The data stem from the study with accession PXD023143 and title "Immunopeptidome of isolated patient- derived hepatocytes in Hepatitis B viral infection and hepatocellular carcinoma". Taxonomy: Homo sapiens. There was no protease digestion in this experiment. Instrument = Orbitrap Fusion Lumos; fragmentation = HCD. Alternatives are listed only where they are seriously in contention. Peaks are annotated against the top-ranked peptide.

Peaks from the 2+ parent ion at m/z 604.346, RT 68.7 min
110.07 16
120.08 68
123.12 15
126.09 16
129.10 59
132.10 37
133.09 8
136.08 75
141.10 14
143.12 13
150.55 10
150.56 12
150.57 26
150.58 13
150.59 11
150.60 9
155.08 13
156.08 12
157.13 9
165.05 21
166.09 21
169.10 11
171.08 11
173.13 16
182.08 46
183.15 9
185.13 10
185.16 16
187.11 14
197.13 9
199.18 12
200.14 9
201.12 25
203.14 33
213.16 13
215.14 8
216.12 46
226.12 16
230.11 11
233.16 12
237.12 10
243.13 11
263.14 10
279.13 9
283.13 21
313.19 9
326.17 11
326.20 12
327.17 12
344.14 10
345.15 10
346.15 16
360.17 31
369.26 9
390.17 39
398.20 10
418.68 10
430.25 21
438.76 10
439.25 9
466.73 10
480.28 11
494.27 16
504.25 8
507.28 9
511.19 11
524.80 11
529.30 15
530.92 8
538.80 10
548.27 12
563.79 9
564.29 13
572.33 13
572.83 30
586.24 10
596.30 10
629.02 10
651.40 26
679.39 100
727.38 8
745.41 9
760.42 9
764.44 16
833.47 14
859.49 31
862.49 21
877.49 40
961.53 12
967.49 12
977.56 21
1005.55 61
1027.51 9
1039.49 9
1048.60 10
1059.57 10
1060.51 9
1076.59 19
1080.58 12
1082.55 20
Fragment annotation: 132.10 [y(1) +L], 203.14 [y(2) +A], 529.30 [y(5) +PTQ], 213.16 [b(2) +VI], 369.26 [b(3) +R], 679.39 [b(5) +YF], 877.49 [b(7) +PT], 439.25 [b(7)^2], 1005.55 [b(8) +Q], 1076.59 [b(9) +A], 538.80 [b(9)^2], 185.13 [y(2)-H2O], 313.19 [y(3)-H2O], 859.49 [b(7)-H2O], 430.25 [b(7)-H2O^2], 494.27 [b(8)-H2O^2], 1059.57 [b(9)-NH3], 185.16 [a(2)], 651.40 [a(5)], 977.56 [a(8)], 1048.60 [a(9)], 327.17 [int PTQ], 398.20 [int PTQA], 564.29 [int RYFP], 120.08 [imm(F)], 136.08 [imm(Y)]
Likeliest peptide: VIRYFPTQAL - 0.99
Mods: none | Theoretical neutral mass: 1206.6761 Da | Bonds covered: 6 of 9 | Measured neutral mass: 1206.677 Da | Residues whose order the peaks leave open: V1-I2, Y4-F5, P6-T7